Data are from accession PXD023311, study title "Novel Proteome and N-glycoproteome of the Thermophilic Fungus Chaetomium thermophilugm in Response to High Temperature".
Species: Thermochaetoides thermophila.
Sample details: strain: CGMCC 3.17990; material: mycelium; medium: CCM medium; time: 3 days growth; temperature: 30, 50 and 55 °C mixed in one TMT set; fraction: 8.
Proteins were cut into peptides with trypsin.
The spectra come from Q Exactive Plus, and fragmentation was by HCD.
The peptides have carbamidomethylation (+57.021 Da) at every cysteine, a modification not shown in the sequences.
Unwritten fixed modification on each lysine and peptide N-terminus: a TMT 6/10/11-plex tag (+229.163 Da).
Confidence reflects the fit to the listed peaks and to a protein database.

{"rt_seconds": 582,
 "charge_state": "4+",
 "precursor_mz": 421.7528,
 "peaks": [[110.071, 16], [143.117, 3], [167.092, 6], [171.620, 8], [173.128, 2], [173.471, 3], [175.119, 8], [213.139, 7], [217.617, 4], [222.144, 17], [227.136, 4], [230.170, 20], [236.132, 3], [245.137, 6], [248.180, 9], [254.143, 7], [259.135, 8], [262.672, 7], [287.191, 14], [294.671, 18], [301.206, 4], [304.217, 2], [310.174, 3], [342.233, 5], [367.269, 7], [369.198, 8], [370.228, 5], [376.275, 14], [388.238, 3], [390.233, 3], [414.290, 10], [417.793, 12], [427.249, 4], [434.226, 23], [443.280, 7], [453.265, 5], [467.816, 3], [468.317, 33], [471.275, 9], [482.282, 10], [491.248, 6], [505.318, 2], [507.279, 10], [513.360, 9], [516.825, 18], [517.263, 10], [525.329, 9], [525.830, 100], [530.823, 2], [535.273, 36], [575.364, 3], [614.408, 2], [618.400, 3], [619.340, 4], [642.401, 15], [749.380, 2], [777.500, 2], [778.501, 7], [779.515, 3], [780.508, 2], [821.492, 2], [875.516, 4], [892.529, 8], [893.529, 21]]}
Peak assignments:
376.275	y1+
367.269	y2++
417.793	y3++
468.317	y4++
525.830	y5++
575.364	y6++
287.191	b1+
434.226	b2+
535.273	b3+
516.825	y5-H2O++
370.228	b2-CH4SO+
471.275	b3-CH4SO+
517.263	b3-H2O+
507.279	a3+
230.170	tag ion
Shortlist:
1. GM(+15.99)TVDTTKK (99%)
Calculated mass: 1682.9845 Da
Precursor error: -1.5 ppm
Matched intensity: 50%
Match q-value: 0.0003
From protein: Glucanase (CTHT_0031000, G0S477)
Location: 296-304
Species: Chaetomium thermophilum
Observed mass: 1682.982 Da